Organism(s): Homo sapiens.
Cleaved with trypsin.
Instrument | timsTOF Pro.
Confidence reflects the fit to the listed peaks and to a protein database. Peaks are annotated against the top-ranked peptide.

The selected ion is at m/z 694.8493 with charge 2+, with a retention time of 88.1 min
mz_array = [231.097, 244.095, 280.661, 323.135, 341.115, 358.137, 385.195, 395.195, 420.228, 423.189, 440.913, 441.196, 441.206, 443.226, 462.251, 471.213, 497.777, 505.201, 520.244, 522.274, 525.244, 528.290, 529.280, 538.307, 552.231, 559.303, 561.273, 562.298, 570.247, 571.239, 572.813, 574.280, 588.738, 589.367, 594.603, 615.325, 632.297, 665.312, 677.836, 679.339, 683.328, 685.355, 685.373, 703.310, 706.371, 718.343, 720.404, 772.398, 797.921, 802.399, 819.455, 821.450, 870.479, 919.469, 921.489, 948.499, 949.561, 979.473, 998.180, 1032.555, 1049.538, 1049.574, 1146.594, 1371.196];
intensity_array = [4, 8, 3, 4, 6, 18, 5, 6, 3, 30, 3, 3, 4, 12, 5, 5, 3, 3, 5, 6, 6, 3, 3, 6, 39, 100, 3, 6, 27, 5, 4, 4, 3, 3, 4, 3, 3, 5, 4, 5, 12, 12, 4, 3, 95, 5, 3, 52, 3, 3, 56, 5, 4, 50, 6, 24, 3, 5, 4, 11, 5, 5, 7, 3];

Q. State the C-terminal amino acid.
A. Arginine, symbol R.

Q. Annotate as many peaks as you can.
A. y3 = 462.251, y4 = 559.303, y5 = 706.371, y6 = 819.455, y7 = 948.499, y8 = 1049.538, b4 = 441.196, b5 = 570.247, b6 = 683.328, b4-H2O = 423.189, b5-H2O = 552.231, b6-H2O = 665.312, int ET = 231.097

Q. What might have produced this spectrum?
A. [Gln->pyro-Glu]-QVETELFPC[Propionamide]LR
Estimated probability: 0.99
Not ruled out: n/a

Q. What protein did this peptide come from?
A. Aflatoxin B1 aldehyde reductase member 2 (AKR7A2, O43488), residues 206 to 216 (other genes whose proteins hold it: 2).

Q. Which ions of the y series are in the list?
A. y3, y4, y5, y6, y7 and y8.

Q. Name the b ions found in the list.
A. b4, b5 and b6.

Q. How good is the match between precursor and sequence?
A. A theoretical m/z of 694.8476 puts the error at +2.5 ppm.